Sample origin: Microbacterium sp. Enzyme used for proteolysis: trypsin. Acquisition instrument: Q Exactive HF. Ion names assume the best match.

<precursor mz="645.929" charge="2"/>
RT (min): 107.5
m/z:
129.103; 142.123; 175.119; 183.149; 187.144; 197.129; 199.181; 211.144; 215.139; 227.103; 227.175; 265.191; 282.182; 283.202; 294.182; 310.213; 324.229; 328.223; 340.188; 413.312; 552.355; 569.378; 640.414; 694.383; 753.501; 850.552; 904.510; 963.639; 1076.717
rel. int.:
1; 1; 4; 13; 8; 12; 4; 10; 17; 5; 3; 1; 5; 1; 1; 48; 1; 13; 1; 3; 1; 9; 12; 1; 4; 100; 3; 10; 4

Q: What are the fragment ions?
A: 175.119 [y1], 569.378 [y5], 640.414 [y6], 753.501 [y7], 850.552 [y8], 963.639 [y9], 1076.717 [y10], 215.139 [b2], 328.223 [b3], 552.355 [y5-NH3], 197.129 [b2-H2O], 310.213 [b3-H2O], 187.144 [a2], 183.149 [internal LP-CO], 199.181 [internal IL-CO], 211.144 [internal LP], 227.175 [internal IL], 282.182 [internal PIA], 324.229 [internal ILP]

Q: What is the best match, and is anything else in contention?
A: LTILPIAPLLAR - 99%

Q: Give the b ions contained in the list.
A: b2 and b3.